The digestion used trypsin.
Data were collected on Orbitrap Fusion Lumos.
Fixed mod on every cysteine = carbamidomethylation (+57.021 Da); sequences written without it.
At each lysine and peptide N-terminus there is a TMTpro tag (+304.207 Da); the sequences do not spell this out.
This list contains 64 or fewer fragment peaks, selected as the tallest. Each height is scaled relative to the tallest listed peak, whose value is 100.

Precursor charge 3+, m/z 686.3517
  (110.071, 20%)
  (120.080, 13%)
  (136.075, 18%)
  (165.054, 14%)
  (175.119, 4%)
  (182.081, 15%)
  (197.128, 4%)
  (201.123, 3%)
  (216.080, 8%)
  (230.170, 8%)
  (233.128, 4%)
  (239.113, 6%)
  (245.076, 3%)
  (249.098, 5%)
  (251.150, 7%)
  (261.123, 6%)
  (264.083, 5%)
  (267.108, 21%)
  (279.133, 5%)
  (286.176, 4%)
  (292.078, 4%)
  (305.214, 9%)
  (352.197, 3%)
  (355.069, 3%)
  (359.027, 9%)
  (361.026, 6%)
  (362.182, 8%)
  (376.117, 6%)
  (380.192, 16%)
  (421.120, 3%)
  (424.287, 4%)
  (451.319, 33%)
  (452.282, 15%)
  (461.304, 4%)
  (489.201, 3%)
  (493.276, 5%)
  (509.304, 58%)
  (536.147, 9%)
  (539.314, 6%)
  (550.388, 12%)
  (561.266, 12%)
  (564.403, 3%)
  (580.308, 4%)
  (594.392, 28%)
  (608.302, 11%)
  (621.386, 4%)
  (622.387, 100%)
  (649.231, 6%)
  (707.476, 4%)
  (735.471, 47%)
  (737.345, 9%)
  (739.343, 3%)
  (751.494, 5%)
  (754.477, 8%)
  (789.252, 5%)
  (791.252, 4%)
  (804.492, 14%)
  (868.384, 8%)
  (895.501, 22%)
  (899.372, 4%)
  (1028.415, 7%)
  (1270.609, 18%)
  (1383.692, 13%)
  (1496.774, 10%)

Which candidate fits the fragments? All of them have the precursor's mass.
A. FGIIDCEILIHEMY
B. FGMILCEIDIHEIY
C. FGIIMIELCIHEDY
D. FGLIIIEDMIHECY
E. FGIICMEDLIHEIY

Answer: E, FGIICMEDLIHEIY.

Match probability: 99%
Annotated peaks:
  182.081 y1
  561.266 y4
  452.282 b1
  509.304 b2
  622.387 b3
  735.471 b4
  895.501 b5
  1270.609 b8
  1383.692 b9
  1496.774 b10
  424.287 a1
  594.392 a3
  707.476 a4
  239.113 internal HE-CO
  245.076 internal ED
  249.098 internal HE-H2O
  251.150 internal IH
  264.083 internal CM-CO
  267.108 internal HE
  292.078 internal CM
  362.182 internal IHE-H2O
  376.117 internal MED
  380.192 internal IHE
  421.120 internal CME
  489.201 internal MEDL
  493.276 internal LIHE
  536.147 internal CMED
  110.071 imm. H
  120.080 imm. F
  136.075 imm. Y
  305.214 whole tag